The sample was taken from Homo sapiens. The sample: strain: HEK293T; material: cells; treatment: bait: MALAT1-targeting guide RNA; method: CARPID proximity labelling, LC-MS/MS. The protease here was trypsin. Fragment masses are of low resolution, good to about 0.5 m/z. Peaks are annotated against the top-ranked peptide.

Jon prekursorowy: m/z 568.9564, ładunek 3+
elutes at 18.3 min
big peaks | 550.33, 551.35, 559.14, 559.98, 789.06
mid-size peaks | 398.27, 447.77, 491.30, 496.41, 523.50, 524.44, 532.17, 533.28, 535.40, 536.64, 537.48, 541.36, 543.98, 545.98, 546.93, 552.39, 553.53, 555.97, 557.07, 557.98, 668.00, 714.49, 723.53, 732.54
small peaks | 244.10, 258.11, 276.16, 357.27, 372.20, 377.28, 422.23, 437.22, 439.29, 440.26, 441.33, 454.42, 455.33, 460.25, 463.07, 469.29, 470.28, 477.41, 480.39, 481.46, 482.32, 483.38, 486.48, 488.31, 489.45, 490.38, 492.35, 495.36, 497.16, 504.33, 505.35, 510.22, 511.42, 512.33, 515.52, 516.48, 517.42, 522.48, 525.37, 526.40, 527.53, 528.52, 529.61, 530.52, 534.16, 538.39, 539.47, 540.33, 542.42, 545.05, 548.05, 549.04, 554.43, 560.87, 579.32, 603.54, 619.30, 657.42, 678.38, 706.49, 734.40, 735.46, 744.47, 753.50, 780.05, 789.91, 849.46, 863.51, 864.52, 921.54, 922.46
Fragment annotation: y13++ 789.06, y12++ 732.54, y8++ 496.41, b9++ 543.98, y11++ 668.00, b6 714.49, y6 734.40, y10++ 603.54, b13++ or y13-H2O++ 780.05, y4 490.38, y7 863.51, y2-H2O 258.11, y2 276.16, y3 377.28, b8++ 486.48, y5 619.30
Proposed peptide: KIEQ(+0.98)VDKEDEITEK (prob. 95%)
Mods: deamidation on Q4; Formula: C72H121N17O30; Bonds covered: 11 of 13; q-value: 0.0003; Source protein: Nucleolar protein 58 (NOP58, Q9Y2X3); Neutral mass: 1703.847 Da